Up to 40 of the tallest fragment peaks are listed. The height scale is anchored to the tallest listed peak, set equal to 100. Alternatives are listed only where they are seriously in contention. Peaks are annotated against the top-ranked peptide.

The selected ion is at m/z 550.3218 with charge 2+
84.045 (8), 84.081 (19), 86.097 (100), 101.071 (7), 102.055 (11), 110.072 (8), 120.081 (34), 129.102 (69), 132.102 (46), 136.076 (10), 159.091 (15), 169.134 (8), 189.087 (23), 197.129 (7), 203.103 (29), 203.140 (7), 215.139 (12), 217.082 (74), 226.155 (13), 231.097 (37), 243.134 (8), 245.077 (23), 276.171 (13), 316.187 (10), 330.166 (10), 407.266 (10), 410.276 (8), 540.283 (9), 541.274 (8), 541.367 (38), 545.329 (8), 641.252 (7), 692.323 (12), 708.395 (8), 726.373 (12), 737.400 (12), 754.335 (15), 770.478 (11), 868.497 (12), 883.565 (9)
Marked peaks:
132.10	y1 +L
203.14	y2 +A
541.37	y5 +PKL
770.48	y7 +TQ
883.57	y8 +L
217.08	b2 +SE
330.17	b3 +L
189.09	a2
197.13	internal LT-H2O
215.14	internal LT
226.16	internal PK
243.13	internal EL
410.28	internal PKLA
84.05	Imm-E-H2O
84.08	Imm-K-NH3
86.10	Imm-L/I
101.07	Imm-Q
102.06	Imm-E
Peptide matches:
- SELTQPKLAL (firm)
Chemical formula: C49H86N12O16
Bonds covered: 5 of 9
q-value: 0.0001
Taxon: Homo sapiens

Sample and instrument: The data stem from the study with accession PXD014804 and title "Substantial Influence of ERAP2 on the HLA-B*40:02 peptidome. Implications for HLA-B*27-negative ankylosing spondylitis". Source species: Homo sapiens. The sample: strain: HMy2.C1R transfected with HLA-B*40:02; material: B lymphoblastoid cells; extract: HLA class I-bound peptides (W6/32 immunoaffinity, acid elution). Undigested sample; no protease applied. Instrument and fragmentation method: Q Exactive, HCD.